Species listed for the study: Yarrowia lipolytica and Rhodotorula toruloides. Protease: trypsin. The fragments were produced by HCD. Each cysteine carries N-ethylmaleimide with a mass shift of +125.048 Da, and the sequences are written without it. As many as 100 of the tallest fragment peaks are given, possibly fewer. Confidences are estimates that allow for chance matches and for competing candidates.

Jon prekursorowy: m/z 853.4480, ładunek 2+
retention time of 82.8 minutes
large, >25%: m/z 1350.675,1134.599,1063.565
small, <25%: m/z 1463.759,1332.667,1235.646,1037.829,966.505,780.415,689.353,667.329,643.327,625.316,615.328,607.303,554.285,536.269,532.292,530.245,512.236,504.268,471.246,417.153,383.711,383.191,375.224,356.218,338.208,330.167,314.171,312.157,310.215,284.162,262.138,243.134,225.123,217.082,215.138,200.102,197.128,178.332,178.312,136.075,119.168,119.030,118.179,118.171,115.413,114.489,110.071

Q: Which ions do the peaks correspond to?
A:
* 262.138 = y2 +DK
* 375.224 = y3 +L
* 504.268 = y4 +E
* 667.329 = y5 +Y
* 780.415 = y6 +L
* 966.505 = y8 +SV
* 1063.565 = y9 +P
* 532.292 = y9++
* 1134.599 = y10 +A
* 1235.646 = y11 +T
* 1350.675 = y12 +D
* 1463.759 = y13 +I
* 243.134 = b2 +EL
* 356.218 = b3 +I
* 471.246 = b4 +D
* 643.327 = b6 +TA
* 1332.667 = y12-H2O
* 225.123 = b2-H2O
* 338.208 = b3-H2O
* 554.285 = b5-H2O
* 625.316 = b6-H2O
* 215.138 = a2
* 217.082 = internal DT
* 284.162 = internal PSV
* 312.157 = internal IDT-H2O
* 330.167 = internal IDT
* 689.353 = internal PSVLYE
* 136.075 = immonium Y

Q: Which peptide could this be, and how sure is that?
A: ELIDTAPSVLYELDK
Assignment confidence: 99%

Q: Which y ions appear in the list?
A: y2, y3, y4, y5, y6, y8, y9, y10, y11, y12 and y13.

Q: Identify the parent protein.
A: eIF-2-alpha kinase activator GCN1 (FGENESH: predicted gene_2.539, A0A0K3C738, Rhodotorula toruloides), residues 2504 to 2518.